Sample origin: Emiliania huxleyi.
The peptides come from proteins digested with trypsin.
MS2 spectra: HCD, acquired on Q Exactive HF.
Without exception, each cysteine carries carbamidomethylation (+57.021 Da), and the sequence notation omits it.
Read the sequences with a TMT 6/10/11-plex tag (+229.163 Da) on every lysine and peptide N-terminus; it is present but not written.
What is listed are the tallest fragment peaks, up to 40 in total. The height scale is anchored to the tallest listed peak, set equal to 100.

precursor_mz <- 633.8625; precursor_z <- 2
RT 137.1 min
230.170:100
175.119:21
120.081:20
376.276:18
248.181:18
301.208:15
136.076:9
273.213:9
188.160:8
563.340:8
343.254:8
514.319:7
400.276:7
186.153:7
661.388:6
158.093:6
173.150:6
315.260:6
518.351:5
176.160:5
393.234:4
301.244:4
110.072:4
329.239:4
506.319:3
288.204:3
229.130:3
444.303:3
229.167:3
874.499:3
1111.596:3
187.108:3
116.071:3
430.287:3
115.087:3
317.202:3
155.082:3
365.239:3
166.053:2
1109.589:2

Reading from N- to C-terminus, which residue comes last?
R (arginine).

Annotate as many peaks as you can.
175.12 = y1, 301.21 = b1, 400.28 = b2, 514.32 = b3, 661.39 = b4, 874.50 = b7, 158.09 = y1-NH3, 229.13 = y2-NH3, 273.21 = a1, 120.08 = immonium F, 230.17 = whole tag

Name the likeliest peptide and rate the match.
AVNFVGGFAR [firm, 99%]

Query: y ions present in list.
y1.

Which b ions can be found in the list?
b1, b2, b3, b4 and b7.